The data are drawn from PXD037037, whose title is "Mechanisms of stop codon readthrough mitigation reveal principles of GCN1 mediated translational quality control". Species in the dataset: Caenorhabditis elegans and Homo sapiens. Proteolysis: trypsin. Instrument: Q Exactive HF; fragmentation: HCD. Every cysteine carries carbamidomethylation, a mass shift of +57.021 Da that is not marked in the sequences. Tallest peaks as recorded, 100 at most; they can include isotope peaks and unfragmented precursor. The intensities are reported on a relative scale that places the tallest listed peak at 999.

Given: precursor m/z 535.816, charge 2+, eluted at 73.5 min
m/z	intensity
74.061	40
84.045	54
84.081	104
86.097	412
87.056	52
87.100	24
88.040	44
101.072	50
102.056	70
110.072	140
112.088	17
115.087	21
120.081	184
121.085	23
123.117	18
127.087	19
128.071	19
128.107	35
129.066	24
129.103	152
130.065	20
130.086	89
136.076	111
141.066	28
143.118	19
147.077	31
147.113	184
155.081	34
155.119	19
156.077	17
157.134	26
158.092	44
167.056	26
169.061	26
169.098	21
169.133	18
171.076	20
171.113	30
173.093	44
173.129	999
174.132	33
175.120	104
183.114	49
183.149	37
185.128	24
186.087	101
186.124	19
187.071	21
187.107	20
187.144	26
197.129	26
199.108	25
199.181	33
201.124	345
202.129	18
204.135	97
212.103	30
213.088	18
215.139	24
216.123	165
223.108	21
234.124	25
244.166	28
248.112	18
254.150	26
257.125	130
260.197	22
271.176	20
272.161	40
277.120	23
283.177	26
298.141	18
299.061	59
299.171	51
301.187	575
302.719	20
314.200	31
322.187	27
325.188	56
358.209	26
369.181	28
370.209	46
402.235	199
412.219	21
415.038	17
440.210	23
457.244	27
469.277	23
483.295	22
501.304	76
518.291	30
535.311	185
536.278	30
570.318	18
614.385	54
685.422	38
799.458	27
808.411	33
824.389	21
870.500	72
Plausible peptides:
1. SIANAIVTPGK [0.99]
Modified residues: none; Chemical formula: C47H83N13O15; Calculated monoisotopic mass: 1069.6132 Da; Share of listed intensity explained: 66%; Backbone bonds with an ion: 9 of 10; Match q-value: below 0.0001; Species: Caenorhabditis elegans; Measured neutral mass: 1069.617 Da; Residues the ladder does not order: S1-I2
Fragment ions:
immonium T	74.061
immonium K-NH3	84.081
immonium L/I	86.097
immonium N	87.056
immonium L/I 13C	87.100
int PG-CO	127.087
y1-H2O+	129.103
y1-NH3+	130.086
y1+	147.113
int PG	155.081
int IA-CO	157.134
int AN-CO	158.092
int TP-CO	171.113
a2+	173.129
a2+ 13C	174.132
b2-H2O+	183.114
int IA	185.128
int AN	186.087
y2-H2O+	186.124
y2-NH3+	187.107
int TP	199.108
b2+	201.124
b2+ 13C	202.129
y2+	204.135
a3+	244.166
b3-H2O+	254.150
int ANA	257.125
b3+	272.161
y3-H2O+	283.177
int IAN	299.171
y3+	301.187
b4-NH3+	369.181
int IANA	370.209
y4+	402.235
b5-NH3+	440.210
b5+	457.244
y5-H2O+	483.295
y5+	501.304
b6+	570.318
y6+	614.385
y7+	685.422
y8+	799.458
y9+	870.500